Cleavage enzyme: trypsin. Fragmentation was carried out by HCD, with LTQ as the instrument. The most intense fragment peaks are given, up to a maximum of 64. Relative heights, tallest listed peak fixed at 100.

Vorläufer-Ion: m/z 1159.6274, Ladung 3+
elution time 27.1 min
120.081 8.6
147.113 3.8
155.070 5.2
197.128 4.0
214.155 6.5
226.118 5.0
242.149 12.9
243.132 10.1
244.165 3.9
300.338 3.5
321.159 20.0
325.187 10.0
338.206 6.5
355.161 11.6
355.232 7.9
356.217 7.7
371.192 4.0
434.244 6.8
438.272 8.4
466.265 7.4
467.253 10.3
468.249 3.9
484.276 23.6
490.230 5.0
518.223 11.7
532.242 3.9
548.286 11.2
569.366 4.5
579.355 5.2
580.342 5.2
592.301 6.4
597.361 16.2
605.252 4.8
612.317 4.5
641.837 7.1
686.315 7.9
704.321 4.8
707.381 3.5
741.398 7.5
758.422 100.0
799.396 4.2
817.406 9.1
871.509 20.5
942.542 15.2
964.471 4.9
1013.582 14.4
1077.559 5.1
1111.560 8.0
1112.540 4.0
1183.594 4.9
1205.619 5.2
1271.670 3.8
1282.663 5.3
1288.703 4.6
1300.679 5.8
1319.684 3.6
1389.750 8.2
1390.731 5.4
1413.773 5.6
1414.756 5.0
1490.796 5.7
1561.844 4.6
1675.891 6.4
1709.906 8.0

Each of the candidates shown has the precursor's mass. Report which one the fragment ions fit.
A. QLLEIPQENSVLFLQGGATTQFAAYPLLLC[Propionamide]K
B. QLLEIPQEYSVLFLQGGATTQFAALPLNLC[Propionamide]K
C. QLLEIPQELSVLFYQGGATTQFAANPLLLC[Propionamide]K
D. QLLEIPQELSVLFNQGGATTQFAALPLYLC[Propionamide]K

Result: B, QLLEIPQEYSVLFLQGGATTQFAALPLNLC[Propionamide]K. Matched b and y fragment ions: 8 for A, 19 for B, 15 for C and 8 for D.

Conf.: fairly confident
What each peak is: y(1) = 147.113, y(2) = 321.159, y(3) = 434.244, y(4) = 548.286, y(6) = 758.422, y(7) = 871.509, y(8) = 942.542, y(9) = 1013.582, y(11) = 1288.703, y(12) = 1389.750, y(13) = 1490.796, y(14) = 1561.844, y(16) = 1675.891, b(2) = 242.149, b(3) = 355.232, b(4) = 484.276, b(5) = 597.361, b(11) = 1300.679, b(12) = 1413.773, y(6)-NH3 = 741.398, y(11)-NH3 = 1271.670, y(24)-NH3^2 = 1319.684, b(3)-NH3 = 338.206, b(4)-H2O = 466.265, b(4)-NH3 = 467.253, b(5)-H2O = 579.355, b(5)-NH3 = 580.342, b(10)-H2O = 1183.594, b(11)-H2O = 1282.663, a(2) = 214.155, a(5) = 569.366, int PQ = 226.118, int LE = 243.132, int PLN = 325.187, int PQE = 355.161, int LLE = 356.217, int LPLN = 438.272, int PQEY = 518.223, int PQEYS = 605.252, int PLNLC[Propionamide] = 612.317, int PQEYSV = 704.321, imm F = 120.081